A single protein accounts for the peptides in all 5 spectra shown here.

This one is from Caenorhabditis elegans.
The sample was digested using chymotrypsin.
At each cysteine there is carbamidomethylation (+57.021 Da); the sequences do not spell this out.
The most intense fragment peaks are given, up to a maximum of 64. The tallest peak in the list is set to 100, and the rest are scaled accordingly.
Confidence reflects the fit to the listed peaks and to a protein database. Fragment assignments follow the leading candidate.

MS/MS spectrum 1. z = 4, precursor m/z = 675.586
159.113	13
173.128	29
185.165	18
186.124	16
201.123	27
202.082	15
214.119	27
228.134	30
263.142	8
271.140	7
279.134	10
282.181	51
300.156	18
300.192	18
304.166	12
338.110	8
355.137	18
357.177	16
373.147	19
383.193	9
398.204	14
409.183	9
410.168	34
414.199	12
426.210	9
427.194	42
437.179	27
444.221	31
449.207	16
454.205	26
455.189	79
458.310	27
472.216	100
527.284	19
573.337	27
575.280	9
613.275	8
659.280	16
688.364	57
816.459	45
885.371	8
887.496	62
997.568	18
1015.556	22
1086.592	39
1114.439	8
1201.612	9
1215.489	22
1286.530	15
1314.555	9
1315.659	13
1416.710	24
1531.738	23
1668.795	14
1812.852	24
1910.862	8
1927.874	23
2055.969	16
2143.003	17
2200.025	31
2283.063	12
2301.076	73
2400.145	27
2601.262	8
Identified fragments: y4+ (458.310), y5+ (573.337), y6+ (688.364), y7+ (816.459), y9+ (1015.556), y10+ (1086.592), y11+ (1201.612), y12+ (1315.659), y13+ (1416.710), y14+ (1531.738), y15+ (1668.795), y18+ (1927.874), y19+ (2055.969), y20+ (2143.003), y21+ (2200.025), y22+ (2301.076), y23+ (2400.145), b3+ (300.192), b18+ (1812.852), y18-NH3+ (1910.862), y22-H2O+ (2283.063), b3-H2O+ (282.181), a2+ (159.113), int. SL-CO (173.128), int. SL (201.123), int. AQA (271.140)
Best match: VSLVTGSKDGSHDTNDAQAKDDAVRL (very strong, 99%)

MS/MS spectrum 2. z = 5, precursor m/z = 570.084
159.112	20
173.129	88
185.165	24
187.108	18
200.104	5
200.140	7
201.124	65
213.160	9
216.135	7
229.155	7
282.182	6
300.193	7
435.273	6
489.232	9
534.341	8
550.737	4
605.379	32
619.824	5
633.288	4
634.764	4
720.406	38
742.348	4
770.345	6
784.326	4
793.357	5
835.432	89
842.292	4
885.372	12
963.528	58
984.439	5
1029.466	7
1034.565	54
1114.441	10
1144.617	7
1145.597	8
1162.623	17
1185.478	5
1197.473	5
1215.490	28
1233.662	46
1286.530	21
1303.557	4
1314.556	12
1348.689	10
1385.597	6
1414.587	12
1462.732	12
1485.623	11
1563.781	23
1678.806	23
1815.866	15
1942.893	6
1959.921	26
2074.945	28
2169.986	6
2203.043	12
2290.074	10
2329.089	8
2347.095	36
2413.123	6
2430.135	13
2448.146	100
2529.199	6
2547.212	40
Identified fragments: y3+ (435.273), y4+ (534.341), y5+ (605.379), y6+ (720.406), y7+ (835.432), y8+ (963.528), y9+ (1034.565), y10+ (1162.623), y11+ (1233.662), y12+ (1348.689), y13+ (1462.732), y14+ (1563.781), y15+ (1678.806), y16+ (1815.866), y18+ (1959.921), y19+ (2074.945), y20+ (2203.043), y21+ (2290.074), y22+ (2347.095), y23+ (2448.146), y24+ (2547.212), b2+ (187.108), b3+ (300.193), y10-H2O+ (1144.617), y10-NH3+ (1145.597), y18-NH3+ (1942.893), y19-NH3++ (1029.466), y22-H2O+ (2329.089), y23-H2O+ (2430.135), y24-H2O+ (2529.199), b3-H2O+ (282.182), a2+ (159.112), int. SL-CO (173.129), int. LV-CO (185.165), int. AQ (200.104), int. AK (200.140), int. SL (201.124), int. LV (213.160), int. SK (216.135)
Best match: VSLVTGSKDGSHDTNDAQAKDDAVRLF (very strong, 99%)

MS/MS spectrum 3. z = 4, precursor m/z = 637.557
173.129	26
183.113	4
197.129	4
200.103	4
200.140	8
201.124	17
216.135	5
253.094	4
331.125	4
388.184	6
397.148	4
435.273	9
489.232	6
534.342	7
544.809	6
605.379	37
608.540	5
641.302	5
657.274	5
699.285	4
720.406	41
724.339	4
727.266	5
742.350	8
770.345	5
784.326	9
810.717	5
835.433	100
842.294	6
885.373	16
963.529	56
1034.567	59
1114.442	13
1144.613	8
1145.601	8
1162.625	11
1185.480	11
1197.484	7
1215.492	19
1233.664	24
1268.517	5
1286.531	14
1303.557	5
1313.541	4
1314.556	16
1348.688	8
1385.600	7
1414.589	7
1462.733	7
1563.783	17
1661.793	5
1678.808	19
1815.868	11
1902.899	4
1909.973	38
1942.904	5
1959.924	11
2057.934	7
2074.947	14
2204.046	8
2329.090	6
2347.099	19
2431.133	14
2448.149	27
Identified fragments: y3+ (435.273), y4+ (534.342), y5+ (605.379), y6+ (720.406), y7+ (835.433), y8+ (963.529), y9+ (1034.567), y10+ (1162.625), y11+ (1233.664), y12+ (1348.688), y13+ (1462.733), y14+ (1563.783), y15+ (1678.808), y16+ (1815.868), y17+ (1902.899), y18+ (1959.924), y19+ (2074.947), y22+ (2347.099), y23+ (2448.149), b2+ (201.124), b13+ (1314.556), b14+ (1385.600), y10-H2O+ (1144.613), y10-NH3+ (1145.601), y15-NH3+ (1661.793), y18-NH3+ (1942.904), y19-NH3+ (2057.934), y22-H2O+ (2329.090), y23-NH3+ (2431.133), b2-H2O+ (183.113), a2+ (173.129), int. AQ (200.103), int. AK (200.140), int. SK (216.135), int. HD (253.094), int. DTN (331.125), int. GSKD (388.184), int. DGSH (397.148)
Best match: VTGSKDGSHDTNDAQAKDDAVRLF (very strong, 99%)

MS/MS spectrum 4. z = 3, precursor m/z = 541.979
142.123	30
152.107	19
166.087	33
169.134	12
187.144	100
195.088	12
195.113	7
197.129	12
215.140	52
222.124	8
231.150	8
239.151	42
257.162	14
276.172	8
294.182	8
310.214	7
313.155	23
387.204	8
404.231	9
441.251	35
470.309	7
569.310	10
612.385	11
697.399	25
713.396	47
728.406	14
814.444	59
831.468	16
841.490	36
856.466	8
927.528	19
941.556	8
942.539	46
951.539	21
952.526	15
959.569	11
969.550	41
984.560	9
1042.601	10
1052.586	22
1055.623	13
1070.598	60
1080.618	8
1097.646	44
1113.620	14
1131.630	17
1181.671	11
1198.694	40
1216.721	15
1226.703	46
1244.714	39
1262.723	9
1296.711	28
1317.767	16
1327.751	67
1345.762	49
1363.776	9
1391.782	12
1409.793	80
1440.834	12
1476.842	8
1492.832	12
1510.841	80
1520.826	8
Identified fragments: y1+ (166.087), y2+ (313.155), y3+ (441.251), y4+ (569.310), y5+ (697.399), y11+ (1296.711), y12+ (1409.793), y13+ (1510.841), b2+ (215.140), b9+ (927.528), b10+ (1055.623), y12-H2O+ (1391.782), y13-H2O+ (1492.832), b2-H2O+ (197.129), b3-H2O+ (310.214), b13-H2O+ (1440.834), a2+ (187.144), int. QKF (404.231), int. TIVR (470.309)
Best match: LTIVRAASDKQKFF (very strong, 99%)

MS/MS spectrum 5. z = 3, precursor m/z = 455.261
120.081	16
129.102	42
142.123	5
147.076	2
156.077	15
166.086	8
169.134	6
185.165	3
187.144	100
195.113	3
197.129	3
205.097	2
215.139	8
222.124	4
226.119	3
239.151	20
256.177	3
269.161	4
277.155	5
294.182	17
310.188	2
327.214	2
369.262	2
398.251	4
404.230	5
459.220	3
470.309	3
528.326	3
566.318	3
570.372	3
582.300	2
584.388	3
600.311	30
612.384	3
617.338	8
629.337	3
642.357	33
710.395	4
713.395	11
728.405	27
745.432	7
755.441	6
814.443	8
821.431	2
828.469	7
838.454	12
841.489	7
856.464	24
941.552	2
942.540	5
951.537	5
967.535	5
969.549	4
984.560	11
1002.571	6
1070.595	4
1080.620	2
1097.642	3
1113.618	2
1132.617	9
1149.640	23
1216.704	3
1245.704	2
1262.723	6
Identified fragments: y1+ (166.086), y2+ (294.182), y10+ (1149.640), y11+ (1262.723), b2+ (215.139), b4+ (470.309), b6+ (612.384), b8+ (814.443), b9+ (942.540), b10+ (1070.595), y2-NH3+ (277.155), y3-H2O+ (404.230), y10-NH3+ (1132.617), y10-H2O++ (566.318), y11-NH3+ (1245.704), b2-H2O+ (197.129), a2+ (187.144), a6+ (584.388), int. VRA (327.214), int. IVR (369.262), int. VRAA (398.251), int. SDKQ (459.220), imm. F (120.081)
Best match: TIVRAASDKQKF (very strong, 99%)

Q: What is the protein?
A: Annexin (nex-1, G5EEA8).

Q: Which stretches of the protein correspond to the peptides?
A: VSLVTGSKDGSHDTNDAQAKDDAVRL (151-176), VSLVTGSKDGSHDTNDAQAKDDAVRLF (151-177), VTGSKDGSHDTNDAQAKDDAVRLF (154-177), LTIVRAASDKQKFF (236-249), TIVRAASDKQKF (237-248).

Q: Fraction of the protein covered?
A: They cover 41 of 322 residues (13%).